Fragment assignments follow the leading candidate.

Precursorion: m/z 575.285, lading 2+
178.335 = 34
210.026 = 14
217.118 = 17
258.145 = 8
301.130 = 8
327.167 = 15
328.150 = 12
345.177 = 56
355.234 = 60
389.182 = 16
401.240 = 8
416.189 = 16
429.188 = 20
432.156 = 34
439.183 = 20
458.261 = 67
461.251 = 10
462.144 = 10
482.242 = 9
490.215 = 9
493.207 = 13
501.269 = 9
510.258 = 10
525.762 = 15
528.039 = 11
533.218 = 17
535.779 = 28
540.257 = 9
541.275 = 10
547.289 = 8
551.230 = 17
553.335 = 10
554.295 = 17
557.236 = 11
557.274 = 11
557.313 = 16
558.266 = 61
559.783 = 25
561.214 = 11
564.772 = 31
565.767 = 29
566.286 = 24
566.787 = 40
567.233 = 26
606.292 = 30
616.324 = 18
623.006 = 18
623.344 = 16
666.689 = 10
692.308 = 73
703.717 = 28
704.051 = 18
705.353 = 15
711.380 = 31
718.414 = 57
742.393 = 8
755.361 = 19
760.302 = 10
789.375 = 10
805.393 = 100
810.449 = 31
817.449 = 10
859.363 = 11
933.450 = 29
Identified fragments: [(217.12, "y2 +PT"), (345.18, "y3 +Q"), (458.26, "y4 +I"), (718.41, "y6 +FI"), (432.16, "b4"), (692.31, "b6 +FI"), (805.39, "b7 +I"), (933.45, "b8 +Q"), (327.17, "y3-H2O"), (328.15, "y3-NH3"), (553.34, "y5-H2O"), (561.21, "b5-H2O"), (355.23, "IIQ internal")]
Peptide call: GC[+57.0215]DVFIIQPT [75%]

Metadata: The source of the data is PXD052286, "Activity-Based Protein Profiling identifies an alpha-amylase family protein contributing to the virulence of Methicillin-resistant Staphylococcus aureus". Species of origin: Staphylococcus aureus. Proteins were subjected to digestion with trypsin. Instrument: LTQ Orbitrap; fragmentation: CID.